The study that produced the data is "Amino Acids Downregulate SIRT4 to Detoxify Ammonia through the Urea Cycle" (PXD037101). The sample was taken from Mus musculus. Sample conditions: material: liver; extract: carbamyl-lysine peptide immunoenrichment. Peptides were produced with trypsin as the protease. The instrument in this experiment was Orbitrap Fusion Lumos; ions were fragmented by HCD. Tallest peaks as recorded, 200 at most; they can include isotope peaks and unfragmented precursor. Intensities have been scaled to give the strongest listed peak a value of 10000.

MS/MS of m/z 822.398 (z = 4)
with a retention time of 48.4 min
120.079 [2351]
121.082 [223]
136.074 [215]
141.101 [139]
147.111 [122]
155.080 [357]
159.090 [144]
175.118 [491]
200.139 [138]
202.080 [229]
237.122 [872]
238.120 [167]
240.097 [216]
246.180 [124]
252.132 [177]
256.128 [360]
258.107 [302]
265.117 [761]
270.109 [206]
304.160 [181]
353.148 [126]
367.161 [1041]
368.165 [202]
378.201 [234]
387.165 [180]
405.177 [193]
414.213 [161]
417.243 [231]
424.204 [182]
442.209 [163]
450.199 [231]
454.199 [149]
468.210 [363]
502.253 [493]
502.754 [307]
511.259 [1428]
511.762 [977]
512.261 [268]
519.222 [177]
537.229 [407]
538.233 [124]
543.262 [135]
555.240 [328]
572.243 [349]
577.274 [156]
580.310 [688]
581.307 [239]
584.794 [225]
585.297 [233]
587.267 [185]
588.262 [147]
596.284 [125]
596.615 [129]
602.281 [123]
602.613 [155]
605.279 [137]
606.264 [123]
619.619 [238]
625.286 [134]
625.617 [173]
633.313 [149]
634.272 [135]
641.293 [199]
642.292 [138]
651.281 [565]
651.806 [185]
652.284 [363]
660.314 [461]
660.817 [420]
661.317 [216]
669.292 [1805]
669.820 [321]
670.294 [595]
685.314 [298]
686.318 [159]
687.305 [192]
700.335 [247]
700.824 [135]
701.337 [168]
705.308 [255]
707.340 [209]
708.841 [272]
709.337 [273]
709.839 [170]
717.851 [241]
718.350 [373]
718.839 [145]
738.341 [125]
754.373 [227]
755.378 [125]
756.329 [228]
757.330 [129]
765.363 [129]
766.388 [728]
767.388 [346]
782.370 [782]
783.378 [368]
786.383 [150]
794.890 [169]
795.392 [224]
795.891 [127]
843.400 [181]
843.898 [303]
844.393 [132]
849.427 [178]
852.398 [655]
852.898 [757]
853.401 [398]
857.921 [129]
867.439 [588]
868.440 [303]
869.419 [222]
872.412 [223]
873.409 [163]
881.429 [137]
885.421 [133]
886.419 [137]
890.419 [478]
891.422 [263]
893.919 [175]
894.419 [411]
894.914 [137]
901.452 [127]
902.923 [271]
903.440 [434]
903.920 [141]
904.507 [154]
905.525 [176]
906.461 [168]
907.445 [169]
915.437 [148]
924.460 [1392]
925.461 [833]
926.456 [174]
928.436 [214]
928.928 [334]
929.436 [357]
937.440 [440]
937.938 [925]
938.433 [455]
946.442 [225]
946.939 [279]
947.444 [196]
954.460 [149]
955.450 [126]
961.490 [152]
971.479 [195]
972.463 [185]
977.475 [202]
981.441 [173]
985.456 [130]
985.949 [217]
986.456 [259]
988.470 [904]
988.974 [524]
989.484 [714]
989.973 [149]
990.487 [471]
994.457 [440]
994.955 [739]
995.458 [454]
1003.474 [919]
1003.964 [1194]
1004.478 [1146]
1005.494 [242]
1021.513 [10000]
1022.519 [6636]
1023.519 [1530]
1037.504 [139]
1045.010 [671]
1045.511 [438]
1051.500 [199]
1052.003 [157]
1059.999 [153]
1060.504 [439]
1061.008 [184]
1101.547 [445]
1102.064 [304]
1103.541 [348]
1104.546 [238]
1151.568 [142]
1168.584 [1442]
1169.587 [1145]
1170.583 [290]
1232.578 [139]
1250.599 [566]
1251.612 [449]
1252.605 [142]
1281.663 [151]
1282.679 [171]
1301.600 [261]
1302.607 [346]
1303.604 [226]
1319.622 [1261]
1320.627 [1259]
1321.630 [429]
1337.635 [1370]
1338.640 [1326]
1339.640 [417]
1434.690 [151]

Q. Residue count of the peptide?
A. Number of residues: 27.

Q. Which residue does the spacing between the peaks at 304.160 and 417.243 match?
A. Gap 113.083: leucine or isoleucine (L/I), residue mass 113.084.

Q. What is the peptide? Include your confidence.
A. EQFYHK[Carbamidomethyl]VNFSPPGDTSNLFPGTWYLER
ID confidence: very likely

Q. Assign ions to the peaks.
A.
ion	m/z
imm F	120.079
imm F isotope	121.082
imm Y	136.074
imm W	159.090
y1	175.118
PGT-H2O internal	238.120
b2-H2O	240.097
PGT internal	256.128
b2	258.107
PGD internal	270.109
y2	304.160
b5++	353.148
PPGD internal	367.161
PPGD internal isotope	368.165
b3-H2O	387.165
b3	405.177
y3	417.243
PGTW internal	442.209
PPGDT internal	468.210
y8-H2O++	502.253
y8-H2O++ isotope	502.754
y8++	511.259
y8++ isotope	511.762
y8++ 2nd isotope	512.261
b8-H2O++	543.262
PPGDTS internal	555.240
y4	580.310
y9++	584.794
y9++ isotope	585.297
b15+++	602.281
b15+++ isotope	602.613
FYHK[Carbamidomethyl] internal	633.313
b10-H2O++	660.314
b10-H2O++ isotope	660.817
b10-H2O++ 2nd isotope	661.317
b5	705.308
b11-H2O++	708.841
b11-NH3++	709.337
b11-NH3++ isotope	709.839
b11++	717.851
b11++ isotope	718.350
y5	766.388
y5 isotope	767.388
b13-NH3++	786.383
b13++	794.890
b13++ isotope	795.392
b13++ 2nd isotope	795.891
b14-H2O++	843.400
b14-NH3++	843.898
b14-NH3++ isotope	844.393
y6-H2O	849.427
b14++	852.398
b14++ isotope	852.898
b14++ 2nd isotope	853.401
y6	867.439
y6 isotope	868.440
y15-H2O++	869.419
b6-H2O	872.412
b6-H2O isotope	873.409
b6	890.419
b6 isotope	891.422
b15-H2O++	893.919
b15-NH3++	894.419
b15-NH3++ isotope	894.914
b15++	902.923
y7-H2O	906.461
y7-NH3	907.445
y7	924.460
y7 isotope	925.461
y7 2nd isotope	926.456
b16-H2O++	937.440
b16-NH3++	937.938
b16-NH3++ isotope	938.433
b16++	946.442
b16++ isotope	946.939
b16++ 2nd isotope	947.444
y24+++	961.490
b7-H2O	971.479
b7-NH3	972.463
b17-H2O++	994.457
b17-NH3++	994.955
b17-NH3++ isotope	995.458
b17++	1003.474
y8-NH3	1004.478
y8	1021.513
y8 isotope	1022.519
y8 2nd isotope	1023.519
b18-NH3++	1051.500
b18-NH3++ isotope	1052.003
b18++	1059.999
b8	1103.541
b8 isotope	1104.546
y9-NH3	1151.568
y9	1168.584
y9 isotope	1169.587
y9 2nd isotope	1170.583
b9-H2O	1232.578
b9	1250.599
b9 isotope	1251.612
b9 2nd isotope	1252.605
y10	1281.663
b10-H2O	1319.622
b10-H2O isotope	1320.627
b10-H2O 2nd isotope	1321.630
b10	1337.635
b10 isotope	1338.640
b10 2nd isotope	1339.640
b11	1434.690

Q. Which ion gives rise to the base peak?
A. The ion observed at m/z 1021.513 is y8. It represents the last 8 residues (PGTWYLER), charge 1+.